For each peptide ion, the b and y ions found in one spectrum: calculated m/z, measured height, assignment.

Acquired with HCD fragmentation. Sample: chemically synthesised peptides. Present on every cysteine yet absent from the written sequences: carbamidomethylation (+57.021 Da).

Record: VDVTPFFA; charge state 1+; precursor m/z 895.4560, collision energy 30
215.103: 11 "b2"
237.123: 35 "y2"
314.171: 19 "b3"
384.192: 18 "y3"
415.219: 22 "b4"
481.245: 100 "y4"
512.271: 9 "b5"
582.292: 17 "y5"

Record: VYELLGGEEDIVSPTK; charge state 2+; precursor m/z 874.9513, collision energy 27
147.113: 2 "y1"
248.160: 2 "y2"
263.139: 26 "b2"
345.213: 16 "y3"
392.182: 42 "b3"
432.245: 26 "y4"
505.266: 27 "b4"
531.314: 7 "y5"
618.350: 9 "b5"
622.822: 2 "y12++"
644.398: 3 "y6"
675.371: 3 "b6"
679.364: 3 "y13++"
732.393: 1 "b7"
743.885: 2 "y14++"
759.425: 3 "y7"
861.435: 2 "b8"
888.467: 8 "y8"
1017.510: 5 "y9"
1074.531: 23 "y10"
1105.505: 2 "b10"
1131.553: 100 "y11"
1218.589: 3 "b11"
1244.637: 38 "y12"
1317.657: 1 "b12"
1357.721: 14 "y13"
1486.764: 9 "y14"

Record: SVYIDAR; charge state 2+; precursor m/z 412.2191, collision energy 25
175.119: 3 "y1"
187.108: 18 "b2"
246.156: 12 "y2"
319.169: 7 "y5++"
350.171: 3 "b3"
361.183: 19 "y3"
474.267: 21 "y4"
637.330: 100 "y5"

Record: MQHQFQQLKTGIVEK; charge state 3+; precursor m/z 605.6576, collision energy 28
147.113: 25 "y1"
260.106: 27 "b2"
276.155: 12 "y2"
375.224: 6 "y3"
387.740: 2 "y7++"
397.165: 19 "b3"
400.679: 3 "b6++"
444.282: 3 "y8++"
464.708: 5 "b7++"
508.311: 3 "y9++"
521.250: 3 "b8++"
525.224: 8 "b4"
545.329: 6 "y5"
572.340: 3 "y10++"
635.822: 3 "b10++"
645.874: 19 "y11++"
646.377: 33 "y6"
664.332: 5 "b11++"
672.292: 5 "b5"
709.904: 25 "y12++"
720.874: 9 "b12++"
770.409: 11 "b13++"
774.472: 17 "y7"
778.433: 100 "y13++"
800.351: 8 "b6"
834.930: 9 "b14++"
842.462: 6 "y14++"
887.556: 6 "y8"
928.409: 8 "b7"
1015.615: 5 "y9"
1041.493: 11 "b8"
1290.742: 5 "y11"

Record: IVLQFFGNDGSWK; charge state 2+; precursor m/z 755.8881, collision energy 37
147.113: 13 "y1"
213.160: 100 "b2"
326.244: 12 "b3"
333.192: 27 "y2"
420.224: 14 "y3"
454.302: 3 "b4"
455.706: 2 "y8++"
477.246: 52 "y4"
592.273: 19 "y5"
593.270: 2 "y10++"
601.371: 1 "b5"
706.315: 12 "y6"
763.337: 54 "y7"
910.405: 47 "y8"
1057.474: 52 "y9"
1185.532: 7 "y10"
1298.616: 11 "y11"

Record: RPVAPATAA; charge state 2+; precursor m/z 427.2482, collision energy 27
161.092: 45 "y2"
254.161: 2 "b2"
261.163: 11 "b5++"
262.140: 7 "y3"
296.682: 3 "b6++"
347.206: 17 "b7++"
353.230: 5 "b3"
382.724: 7 "b8++"
424.267: 38 "b4"
430.230: 4 "y5"
592.357: 52 "b6"
693.404: 100 "b7"
764.441: 16 "b8"

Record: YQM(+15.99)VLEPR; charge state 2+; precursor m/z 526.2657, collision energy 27
175.119: 2 "y1"
272.172: 66 "y2"
292.129: 59 "b2"
380.705: 5 "y6++"
401.214: 24 "y3"
439.165: 21 "b3"
444.734: 14 "y7++"
514.298: 37 "y4"
538.233: 9 "b4"
613.367: 44 "y5"
651.317: 5 "b5"
760.402: 100 "y6"
780.360: 4 "b6"
888.461: 4 "y7"

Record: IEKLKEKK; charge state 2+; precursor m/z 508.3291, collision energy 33
147.113: 54 "y1"
243.134: 39 "b2"
275.208: 41 "y2"
371.229: 23 "b3"
387.266: 49 "y6++"
404.250: 19 "y3"
435.276: 10 "b7++"
451.787: 51 "y7++"
484.313: 25 "b4"
532.345: 44 "y4"
612.408: 11 "b5"
645.429: 79 "y5"
741.451: 28 "b6"
773.524: 100 "y6"
869.545: 18 "b7"
902.567: 70 "y7"

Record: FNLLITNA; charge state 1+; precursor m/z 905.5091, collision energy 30
204.098: 6 "y2"
262.119: 64 "b2"
305.146: 6 "y3"
375.203: 100 "b3"
418.230: 2 "y4"
488.287: 30 "b4"
601.371: 5 "b5"

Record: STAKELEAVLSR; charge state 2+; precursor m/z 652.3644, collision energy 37
175.119: 19 "y1"
189.087: 13 "b2"
262.151: 8 "y2"
375.235: 10 "y3"
388.219: 3 "b4"
474.303: 11 "y4"
517.262: 14 "b5"
522.806: 10 "y9++"
545.341: 40 "y5"
558.325: 3 "y10++"
630.346: 3 "b6"
674.383: 45 "y6"
787.467: 78 "y7"
830.425: 1 "b8"
916.510: 100 "y8"
1044.605: 24 "y9"
1115.642: 16 "y10"